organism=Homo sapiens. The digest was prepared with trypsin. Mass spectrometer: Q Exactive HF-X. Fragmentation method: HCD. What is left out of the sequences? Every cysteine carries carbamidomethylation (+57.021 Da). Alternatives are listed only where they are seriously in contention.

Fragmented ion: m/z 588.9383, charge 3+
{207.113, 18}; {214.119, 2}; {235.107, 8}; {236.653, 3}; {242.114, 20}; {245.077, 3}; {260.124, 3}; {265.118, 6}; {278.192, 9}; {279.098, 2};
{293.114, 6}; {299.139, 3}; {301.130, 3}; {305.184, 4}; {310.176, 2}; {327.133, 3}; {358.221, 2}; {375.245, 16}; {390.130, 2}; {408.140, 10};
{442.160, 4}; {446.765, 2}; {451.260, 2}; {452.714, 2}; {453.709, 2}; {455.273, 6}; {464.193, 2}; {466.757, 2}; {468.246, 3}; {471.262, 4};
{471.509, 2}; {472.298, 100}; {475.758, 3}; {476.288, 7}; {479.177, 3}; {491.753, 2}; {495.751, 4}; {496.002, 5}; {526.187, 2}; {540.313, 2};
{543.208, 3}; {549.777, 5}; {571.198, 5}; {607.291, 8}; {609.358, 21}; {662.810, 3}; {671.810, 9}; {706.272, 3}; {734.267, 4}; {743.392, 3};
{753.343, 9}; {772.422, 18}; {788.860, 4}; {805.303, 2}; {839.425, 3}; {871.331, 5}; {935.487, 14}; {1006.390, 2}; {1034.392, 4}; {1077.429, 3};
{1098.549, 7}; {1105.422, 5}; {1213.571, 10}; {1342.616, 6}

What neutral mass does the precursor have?
M = (m/z − 1.00728) × 3 = 1763.793 Da.

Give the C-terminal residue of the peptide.
Arginine, R.

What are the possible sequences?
{"STAYEDYYYHPPPR[Label:13C(6)]": "near certain"}

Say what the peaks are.
int. AY-28 = 207.11, int. AY = 235.11, y4(2+) = 236.65, b3-18 = 242.11, int. ED = 245.08, b3 = 260.12, int. YE-28 = 265.12, y2 = 278.19, int. DY = 279.10, int. YE = 293.11, int. YY-28 = 299.14, int. YH = 301.13, y5(2+) = 305.18, int. YY = 327.13, y3-17 = 358.22, y3 = 375.25, int. YED-18 = 390.13, int. YED = 408.14, int. DYY = 442.16, y4-17 = 455.27, int. YYH = 464.19, y7(2+) = 468.25, y4 = 472.30, int. AYED = 479.18, y8(2+) = 549.78, y9(2+) = 607.29, y5 = 609.36, y10-18(2+) = 662.81, y10(2+) = 671.81, y11(2+) = 753.34, y6 = 772.42, y12(2+) = 788.86, y7 = 935.49, y8 = 1098.55, y9 = 1213.57, y10 = 1342.62

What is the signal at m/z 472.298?
For m/z 472.298, the assignment is y4: the last 4 residues (PPPR), charge 1+.

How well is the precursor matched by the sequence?
The theoretical value, m/z 588.9368, yields a relative error of +2.5 ppm.

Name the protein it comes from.
Heterogeneous nuclear ribonucleoprotein R (HNRNPR, O43390), residues 428 to 441.